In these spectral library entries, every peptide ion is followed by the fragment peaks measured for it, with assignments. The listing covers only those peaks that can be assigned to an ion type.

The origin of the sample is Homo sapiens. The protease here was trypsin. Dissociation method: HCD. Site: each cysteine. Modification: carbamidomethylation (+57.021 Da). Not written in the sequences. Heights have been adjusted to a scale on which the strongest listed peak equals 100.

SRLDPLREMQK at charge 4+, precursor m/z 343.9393
112.087 4 immonium R-NH3
129.102 37 y1-H2O
130.086 21 y1-NH3
147.113 16 y1
226.130 5 b2-H2O
227.114 100 b2-NH3
229.118 26 int LD
236.629 6 b4++
244.140 93 b2
257.160 5 y2-H2O
258.145 10 y2-NH3
270.191 4 int RL
301.169 7 y7+++
329.229 16 a3
339.214 4 b3-H2O
346.181 7 y5++
357.224 38 b3
367.246 7 int PLR
385.218 14 int RLD
399.234 5 int LRE
402.723 17 y6++
442.736 9 y7-NH3++
451.249 49 y7++
472.251 40 b4
496.288 13 int PLRE
530.276 6 int LREM
545.247 4 int REMQ
627.328 18 int PLREM
674.329 5 y5-NH3
691.357 4 y5
755.385 21 int PLREMQ
787.412 5 y6-NH3
804.433 4 y6
Confidence: almost certain